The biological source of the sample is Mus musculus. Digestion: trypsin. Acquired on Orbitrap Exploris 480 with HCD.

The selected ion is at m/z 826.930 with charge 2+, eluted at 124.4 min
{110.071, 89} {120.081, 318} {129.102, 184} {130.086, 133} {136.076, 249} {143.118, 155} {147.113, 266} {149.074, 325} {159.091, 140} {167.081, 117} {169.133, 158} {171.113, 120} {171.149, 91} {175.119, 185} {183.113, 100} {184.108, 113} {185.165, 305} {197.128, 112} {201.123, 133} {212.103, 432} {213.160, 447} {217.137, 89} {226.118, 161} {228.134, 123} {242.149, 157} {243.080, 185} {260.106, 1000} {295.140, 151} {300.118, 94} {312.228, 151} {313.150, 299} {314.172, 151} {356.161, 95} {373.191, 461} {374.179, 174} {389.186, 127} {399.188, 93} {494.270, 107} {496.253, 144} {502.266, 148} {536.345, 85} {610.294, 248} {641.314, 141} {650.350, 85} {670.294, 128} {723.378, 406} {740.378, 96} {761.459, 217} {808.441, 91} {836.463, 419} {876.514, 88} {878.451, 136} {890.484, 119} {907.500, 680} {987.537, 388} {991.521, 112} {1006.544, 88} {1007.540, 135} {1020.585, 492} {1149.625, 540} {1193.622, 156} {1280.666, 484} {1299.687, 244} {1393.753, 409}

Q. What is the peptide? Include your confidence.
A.
- MQLMELAILNGTYR [firm, 99%]

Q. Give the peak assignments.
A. imm(Y) = 136.076 | y1 = 175.119 | int LN = 228.134 | int QL = 242.149 | b2-NH3 = 243.080 | b2 = 260.106 | int ELA = 314.172 | b3-NH3 = 356.161 | b3 = 373.191 | y4 = 496.253 | y5 = 610.294 | y6 = 723.378 | y7 = 836.463 | y8 = 907.500 | y9 = 1020.585 | y10 = 1149.625 | y11 = 1280.666 | y12 = 1393.753

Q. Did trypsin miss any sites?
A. Missed sites: 0.

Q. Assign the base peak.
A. The peak at m/z 260.106 belongs to b2, i.e. the first 2 residues (MQ), charge 1+.

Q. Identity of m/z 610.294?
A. The peak at m/z 610.294 is assigned to y5, which represents the last 5 residues (NGTYR), charge 1+.

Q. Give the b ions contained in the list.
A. b2 and b3.